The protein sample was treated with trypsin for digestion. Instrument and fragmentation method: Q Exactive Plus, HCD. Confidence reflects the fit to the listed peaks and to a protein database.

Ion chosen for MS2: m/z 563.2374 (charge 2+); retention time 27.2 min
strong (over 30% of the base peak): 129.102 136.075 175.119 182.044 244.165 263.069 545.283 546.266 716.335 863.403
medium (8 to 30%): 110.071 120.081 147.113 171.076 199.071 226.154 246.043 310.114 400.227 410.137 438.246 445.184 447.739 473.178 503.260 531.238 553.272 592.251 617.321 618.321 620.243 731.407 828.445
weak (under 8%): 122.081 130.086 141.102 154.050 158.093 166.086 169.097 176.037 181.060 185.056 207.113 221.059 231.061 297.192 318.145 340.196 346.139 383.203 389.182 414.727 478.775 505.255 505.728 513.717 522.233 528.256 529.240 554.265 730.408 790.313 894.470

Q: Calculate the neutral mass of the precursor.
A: Neutral mass: 1124.460 Da; formula: (m/z − 1.00728) × 2.

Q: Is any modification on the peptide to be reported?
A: Yes. Present: oxidation on M2.

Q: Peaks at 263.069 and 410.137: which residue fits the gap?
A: A difference of 147.068 is observed; it matches phenylalanine (F), residue mass 147.068.

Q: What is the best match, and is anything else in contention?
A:
1. DM[Oxidation]FYDGHPK (99%)

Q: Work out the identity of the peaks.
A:
147.11 → y1
244.17 → y2
438.25 → y4
553.27 → y5
716.34 → y6
863.40 → y7
263.07 → b2
410.14 → b3
129.10 → y1-H2O
130.09 → y1-NH3
226.15 → y2-H2O
199.07 → b2-CH4SO
346.14 → b3-CH4SO
531.24 → prec-CH4SO++
310.11 → internal-DGH
473.18 → internal-YDGH
110.07 → H immonium
120.08 → F immonium
136.08 → Y immonium